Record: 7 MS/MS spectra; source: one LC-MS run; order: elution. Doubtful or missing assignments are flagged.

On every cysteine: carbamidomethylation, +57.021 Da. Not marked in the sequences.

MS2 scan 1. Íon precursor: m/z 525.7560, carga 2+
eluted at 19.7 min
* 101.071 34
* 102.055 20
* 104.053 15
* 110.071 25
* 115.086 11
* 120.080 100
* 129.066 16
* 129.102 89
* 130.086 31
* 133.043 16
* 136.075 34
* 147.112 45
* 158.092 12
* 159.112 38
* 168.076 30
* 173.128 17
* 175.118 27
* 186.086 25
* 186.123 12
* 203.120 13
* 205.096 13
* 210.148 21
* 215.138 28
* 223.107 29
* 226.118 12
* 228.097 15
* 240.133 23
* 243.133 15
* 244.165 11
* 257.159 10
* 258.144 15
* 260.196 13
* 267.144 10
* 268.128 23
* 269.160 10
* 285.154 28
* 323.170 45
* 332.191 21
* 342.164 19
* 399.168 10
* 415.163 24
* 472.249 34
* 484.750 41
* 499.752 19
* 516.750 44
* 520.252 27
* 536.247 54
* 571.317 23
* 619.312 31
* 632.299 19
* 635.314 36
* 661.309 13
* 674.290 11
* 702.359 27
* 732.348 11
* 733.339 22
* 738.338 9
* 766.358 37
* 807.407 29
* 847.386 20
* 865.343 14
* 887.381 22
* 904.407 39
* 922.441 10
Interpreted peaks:
  147.112 y1
  332.191 y3
  536.247 y5
  635.314 y6
  766.358 y7
  922.441 y9
  186.086 b2
  285.154 b3
  129.102 y1-H2O
  130.086 y1-NH3
  258.144 y2-NH3
  472.249 y5-CH4SO
  571.317 y6-CH4SO
  702.359 y7-CH4SO
  168.076 b2-H2O
  267.144 b3-H2O
  268.128 b3-NH3
  399.168 b4-NH3
  101.071 a1
  158.092 a2
  257.159 a3
  516.750 precursor-H2O 2+
  104.053 imm M
ID: QGVMVGM[Oxidation]GQK
Match confidence: firm
Other possibilities: nothing close
Mods: oxidation on M7
Calculated monoisotopic mass: 1049.4998 Da
Matched intensity: 42%
Backbone bonds with an ion: 7 of 9

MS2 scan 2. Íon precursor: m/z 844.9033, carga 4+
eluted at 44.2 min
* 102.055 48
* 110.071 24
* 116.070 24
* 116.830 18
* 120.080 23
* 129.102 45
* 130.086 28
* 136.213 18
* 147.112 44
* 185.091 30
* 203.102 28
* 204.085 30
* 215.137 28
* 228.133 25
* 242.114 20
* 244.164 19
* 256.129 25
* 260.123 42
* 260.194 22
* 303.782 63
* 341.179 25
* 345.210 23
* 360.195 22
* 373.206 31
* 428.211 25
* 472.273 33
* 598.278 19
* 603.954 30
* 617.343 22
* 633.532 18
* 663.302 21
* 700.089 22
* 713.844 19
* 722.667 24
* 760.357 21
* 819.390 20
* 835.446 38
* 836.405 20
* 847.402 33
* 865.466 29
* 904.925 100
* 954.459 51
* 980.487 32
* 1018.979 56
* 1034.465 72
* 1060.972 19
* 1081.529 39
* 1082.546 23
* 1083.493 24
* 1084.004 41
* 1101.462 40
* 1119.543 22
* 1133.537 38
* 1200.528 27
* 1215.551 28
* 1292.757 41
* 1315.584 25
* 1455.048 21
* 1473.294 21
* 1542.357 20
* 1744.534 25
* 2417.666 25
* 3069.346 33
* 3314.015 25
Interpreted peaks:
  147.112 y1
  260.194 y2
  617.343 y5
  865.466 y7
  980.487 y8
  1081.529 y9
  847.402 b14 2+
  904.925 b15 2+
  954.459 b16 2+
  1018.979 b17 2+
  1083.493 b18 2+
  722.667 b18 3+
  129.102 y1-H2O
  130.086 y1-NH3
  341.179 internal-DKP
  102.055 imm E
  120.080 imm F
ID: KEDKPKPKPEEEEEDVEEETDTFDLEIK with an M+1 precursor
Match confidence: good
Other possibilities: nothing close
Mods: none
Calculated monoisotopic mass: 3374.5777 Da
Matched intensity: 33%
Backbone bonds with an ion: 11 of 27

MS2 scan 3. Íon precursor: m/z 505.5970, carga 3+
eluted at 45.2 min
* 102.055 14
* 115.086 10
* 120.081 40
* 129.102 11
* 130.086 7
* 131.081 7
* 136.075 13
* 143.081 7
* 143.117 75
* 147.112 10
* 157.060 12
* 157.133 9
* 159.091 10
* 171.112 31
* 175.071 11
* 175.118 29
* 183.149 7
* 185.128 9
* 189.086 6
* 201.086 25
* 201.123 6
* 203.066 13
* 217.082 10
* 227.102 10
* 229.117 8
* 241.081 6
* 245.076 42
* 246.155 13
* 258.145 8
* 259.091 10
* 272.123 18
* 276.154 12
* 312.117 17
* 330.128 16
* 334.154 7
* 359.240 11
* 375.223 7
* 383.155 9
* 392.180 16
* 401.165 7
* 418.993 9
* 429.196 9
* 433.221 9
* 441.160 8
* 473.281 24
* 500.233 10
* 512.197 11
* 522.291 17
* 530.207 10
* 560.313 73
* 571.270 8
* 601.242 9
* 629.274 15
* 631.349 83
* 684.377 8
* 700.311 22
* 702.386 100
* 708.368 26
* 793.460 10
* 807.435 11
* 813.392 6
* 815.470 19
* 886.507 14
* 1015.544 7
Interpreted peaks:
  175.118 y1
  246.155 y2
  359.240 y3
  473.281 y4
  560.313 y5
  631.349 y6
  702.386 y7
  815.470 y8
  886.507 y9
  1015.544 y10
  171.112 b2
  429.196 b4
  500.233 b5
  629.274 b6
  700.311 b7
  813.392 b8
  684.377 y7-H2O
  143.117 a2
  115.086 internal-AA-CO
  143.081 internal-AA
  157.133 internal-AL-CO
  185.128 internal-AL
  201.086 internal-EA
  201.123 internal-VE-CO
  229.117 internal-VE
  241.081 internal-EE-H2O
  259.091 internal-EE
  272.123 internal-AEA
  312.117 internal-EEA-H2O
  330.128 internal-EEA
  401.165 internal-EAEA
  102.055 imm E
ID: AVEEAEALAASNLAR
Match confidence: firm
Other possibilities: nothing close
Mods: none
Calculated monoisotopic mass: 1513.7736 Da
Matched intensity: 64%
Backbone bonds with an ion: 12 of 14

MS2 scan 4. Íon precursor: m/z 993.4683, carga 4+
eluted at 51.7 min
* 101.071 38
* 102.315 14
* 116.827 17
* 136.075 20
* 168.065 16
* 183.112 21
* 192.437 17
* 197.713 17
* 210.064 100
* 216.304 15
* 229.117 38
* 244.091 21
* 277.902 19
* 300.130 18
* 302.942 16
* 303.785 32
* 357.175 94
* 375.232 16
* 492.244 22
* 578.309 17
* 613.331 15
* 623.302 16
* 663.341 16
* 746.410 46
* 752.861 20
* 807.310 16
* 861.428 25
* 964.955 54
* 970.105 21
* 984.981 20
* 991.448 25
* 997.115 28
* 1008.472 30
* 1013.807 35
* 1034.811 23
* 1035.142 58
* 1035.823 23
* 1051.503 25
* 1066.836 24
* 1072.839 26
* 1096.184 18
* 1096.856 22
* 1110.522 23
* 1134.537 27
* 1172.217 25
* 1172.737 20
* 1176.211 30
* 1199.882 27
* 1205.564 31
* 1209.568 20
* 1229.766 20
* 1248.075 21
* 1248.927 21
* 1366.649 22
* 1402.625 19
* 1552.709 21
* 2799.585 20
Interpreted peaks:
  375.232 y3
  861.428 y8
  1008.472 y9
  1366.649 y13
  964.955 y18 2+
  1110.522 y20 2+
  1248.075 y23 2+
  1402.625 y26 2+
  1035.142 y28 3+
  1072.839 y29 3+
  1134.537 y31 3+
  1205.564 y33 3+
  229.117 b2
  357.175 b3
  991.448 y9-NH3
  300.130 internal-NNA
  101.071 imm Q
  136.075 imm Y
ID: IDQVNNAIIWGN[Deamidated]HSSTQYPDVNHGTVTM[Oxidation]NGSEVSIR
Match confidence: tentative
Other possibilities: IDQVNN[Deamidated]AIIWGNHSSTQYPDVNHGTVTM[Oxidation]NGSEVSIR, speculative; IDQVN[Deamidated]NAIIWGNHSSTQYPDVNHGTVTM[Oxidation]NGSEVSIR, speculative
These differ only in where the modification sits.

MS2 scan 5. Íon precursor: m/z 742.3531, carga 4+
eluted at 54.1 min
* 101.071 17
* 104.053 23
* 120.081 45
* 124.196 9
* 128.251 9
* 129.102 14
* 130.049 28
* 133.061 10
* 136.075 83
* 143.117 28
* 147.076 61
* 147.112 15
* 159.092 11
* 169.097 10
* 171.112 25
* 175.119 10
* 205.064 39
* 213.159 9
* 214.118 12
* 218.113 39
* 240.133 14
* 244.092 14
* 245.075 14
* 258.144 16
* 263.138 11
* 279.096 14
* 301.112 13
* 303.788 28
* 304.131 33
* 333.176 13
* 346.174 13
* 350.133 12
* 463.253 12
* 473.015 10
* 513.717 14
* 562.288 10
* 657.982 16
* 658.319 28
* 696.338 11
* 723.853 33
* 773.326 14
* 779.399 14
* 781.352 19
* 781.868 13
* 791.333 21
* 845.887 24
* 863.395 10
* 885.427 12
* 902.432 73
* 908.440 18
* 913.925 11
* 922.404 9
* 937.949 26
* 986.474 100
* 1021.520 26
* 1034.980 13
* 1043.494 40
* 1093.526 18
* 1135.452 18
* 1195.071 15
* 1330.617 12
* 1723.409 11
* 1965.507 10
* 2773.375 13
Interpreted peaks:
  147.112 y1
  723.853 y11 2+
  845.887 y13 2+
  902.432 y14 2+
  937.949 y15 2+
  986.474 y16 2+
  657.982 y16 3+
  1043.494 y17 2+
  1195.071 y20 2+
  171.112 b2
  781.352 b7
  129.102 y1-H2O
  258.144 y2-NH3
  1034.980 y17-NH3 2+
  863.395 b8-NH3
  143.117 a2
  169.097 internal-PA
  214.118 internal-VN
  244.092 internal-DQ
  245.075 internal-ED
  279.096 internal-YD
  301.112 internal-DQG
  350.133 internal-AYD
  101.071 imm Q
  120.081 imm F
  136.075 imm Y
  658.319 y16 3+ iso1
ID: VAYDQGFVNPALEDIREEEEEEKQK with an M+1 precursor
Match confidence: fair
Other possibilities: VAYDQ[Deamidated]GFVNPALEDIREEEEEEKQK, speculative
A deamidated peptide is hard to tell from a heavier isotope of the unmodified one.

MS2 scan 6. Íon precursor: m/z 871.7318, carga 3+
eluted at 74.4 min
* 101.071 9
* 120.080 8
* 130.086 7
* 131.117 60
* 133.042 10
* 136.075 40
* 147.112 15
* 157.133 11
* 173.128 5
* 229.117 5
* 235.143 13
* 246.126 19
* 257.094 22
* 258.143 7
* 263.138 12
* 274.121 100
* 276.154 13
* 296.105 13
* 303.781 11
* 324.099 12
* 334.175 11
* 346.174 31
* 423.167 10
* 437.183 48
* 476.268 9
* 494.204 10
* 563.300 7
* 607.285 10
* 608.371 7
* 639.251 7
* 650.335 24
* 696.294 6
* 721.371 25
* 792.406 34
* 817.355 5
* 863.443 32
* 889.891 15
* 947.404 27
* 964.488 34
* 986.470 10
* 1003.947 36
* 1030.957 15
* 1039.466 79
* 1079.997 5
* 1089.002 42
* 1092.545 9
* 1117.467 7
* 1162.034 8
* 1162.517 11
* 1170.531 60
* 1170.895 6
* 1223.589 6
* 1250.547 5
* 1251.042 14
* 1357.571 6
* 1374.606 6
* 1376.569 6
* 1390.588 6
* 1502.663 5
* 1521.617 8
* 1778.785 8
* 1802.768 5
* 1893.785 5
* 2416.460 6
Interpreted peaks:
  147.112 y1
  276.154 y2
  476.268 y4
  563.300 y5
  650.335 y6
  721.371 y7
  792.406 y8
  863.443 y9
  964.488 y10
  1092.545 y11
  1223.589 y12
  1374.606 y13
  1502.663 y14
  1778.785 y16
  889.891 y16 2+
  947.404 y17 2+
  1003.947 y18 2+
  1039.466 y19 2+
  1089.002 y20 2+
  1170.531 y21 2+
  1250.547 y22 2+
  274.121 b2
  437.183 b3
  607.285 b5
  1390.588 b11
  1521.617 b12
  130.086 y1-NH3
  258.143 y2-H2O
  1357.571 y13-NH3
  1030.957 y19-NH3 2+
  1079.997 y20-H2O 2+
  246.126 a2
  229.117 internal-LD
  235.143 internal-YV-CO
  263.138 internal-YV
  296.105 internal-CY-CO
  324.099 internal-CY
  334.175 internal-YVA
  423.167 internal-CYV
  494.204 internal-CYVA
  101.071 imm Q
  120.080 imm F
  133.042 imm C(cam)
  136.075 imm Y
  1251.042 y22 2+ iso1
ID: LCYVALDFEQEMQTAAASSSLEK, carrying a sodium ion in place of a proton (+21.982 Da) at an undetermined site
Match confidence: good
Other possibilities: nothing close

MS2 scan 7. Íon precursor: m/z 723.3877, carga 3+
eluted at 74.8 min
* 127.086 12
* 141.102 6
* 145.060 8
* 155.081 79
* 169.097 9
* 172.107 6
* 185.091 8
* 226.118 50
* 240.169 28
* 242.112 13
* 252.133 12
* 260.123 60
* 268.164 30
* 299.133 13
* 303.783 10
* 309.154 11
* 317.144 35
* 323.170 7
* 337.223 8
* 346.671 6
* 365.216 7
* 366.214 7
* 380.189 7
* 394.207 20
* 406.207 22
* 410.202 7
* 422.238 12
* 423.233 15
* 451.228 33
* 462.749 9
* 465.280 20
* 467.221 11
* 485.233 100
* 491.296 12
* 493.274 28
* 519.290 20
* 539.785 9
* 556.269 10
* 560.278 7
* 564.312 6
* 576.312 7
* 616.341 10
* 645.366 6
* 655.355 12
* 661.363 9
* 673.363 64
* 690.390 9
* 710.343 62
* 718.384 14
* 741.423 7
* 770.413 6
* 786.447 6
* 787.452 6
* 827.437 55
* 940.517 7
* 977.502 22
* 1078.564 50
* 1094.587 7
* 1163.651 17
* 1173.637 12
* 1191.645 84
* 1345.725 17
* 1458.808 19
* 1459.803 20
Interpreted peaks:
  260.123 y3
  317.144 y4
  485.233 y6
  556.269 y7
  710.343 y9
  977.502 y12
  155.081 b2
  252.133 b3
  309.154 b4
  406.207 b5
  560.278 b7
  673.363 b8
  770.413 b9
  827.437 b10
  1078.564 b13
  1191.645 b14
  1345.725 b16
  1458.808 b17
  145.060 y2-H2O
  242.112 y3-H2O
  299.133 y4-H2O
  467.221 y6-H2O
  655.355 b8-H2O
  1173.637 b14-H2O
  127.086 a2
  645.366 a8
  1163.651 a14
  141.102 internal-AP-CO
  169.097 internal-AP
  185.091 internal-PS
  226.118 internal-PGA
  268.164 internal-PGL
  323.170 internal-PGAP
  365.216 internal-PPGL
  394.207 internal-PGAPA
  410.202 internal-PAGPS
  422.238 internal-PGLPG
  451.228 internal-PGAPAG
  493.274 internal-PGLPGA
  519.290 internal-PGPPGL
  1459.803 b17 iso1
ID: GPPGPPGLPGPPGLPGLPGAPAGPSG
Match confidence: firm
Other possibilities: nothing close
Mods: none
Calculated monoisotopic mass: 2167.1426 Da
Matched intensity: 83%
Backbone bonds with an ion: 16 of 25

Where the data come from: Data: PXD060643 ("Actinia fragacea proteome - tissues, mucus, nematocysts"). The sample under study is from Actinia fragacea. Recorded for this sample: extract: SDT buffer protein extract, trypsin digest. Enzyme used for proteolysis: trypsin. The mass spectrometer used was Q Exactive HF, with HCD as the fragmentation method.